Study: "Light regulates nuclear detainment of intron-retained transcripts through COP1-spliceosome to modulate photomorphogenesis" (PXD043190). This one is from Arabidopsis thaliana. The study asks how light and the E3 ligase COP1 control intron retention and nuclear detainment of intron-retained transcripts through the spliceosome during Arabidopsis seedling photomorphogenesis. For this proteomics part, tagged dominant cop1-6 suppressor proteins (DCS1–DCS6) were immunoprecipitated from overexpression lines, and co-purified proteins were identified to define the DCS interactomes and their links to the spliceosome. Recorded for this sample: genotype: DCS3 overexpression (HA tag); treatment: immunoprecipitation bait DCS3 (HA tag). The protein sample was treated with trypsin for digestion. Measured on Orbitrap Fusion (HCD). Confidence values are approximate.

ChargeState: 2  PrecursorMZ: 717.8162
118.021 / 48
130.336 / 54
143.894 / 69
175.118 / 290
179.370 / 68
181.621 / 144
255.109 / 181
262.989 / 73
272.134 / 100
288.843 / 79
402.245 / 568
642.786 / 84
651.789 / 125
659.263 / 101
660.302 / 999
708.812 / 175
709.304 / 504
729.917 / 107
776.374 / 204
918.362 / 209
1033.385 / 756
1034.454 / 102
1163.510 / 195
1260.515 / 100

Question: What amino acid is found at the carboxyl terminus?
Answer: Arginine, written R.

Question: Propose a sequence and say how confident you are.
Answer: DREEEMQDLNR
P(correct): 99%

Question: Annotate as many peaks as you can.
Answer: y1 175.118; b2-NH3 255.109; b2 272.134; y3 402.245; y10-NH3^2 651.789; b5 659.263; y10^2 660.302; prec-H2O^2 708.812; prec-NH3^2 709.304; y6 776.374; b7 918.362; b8 1033.385; y8 1034.454; y9 1163.510; b10 1260.515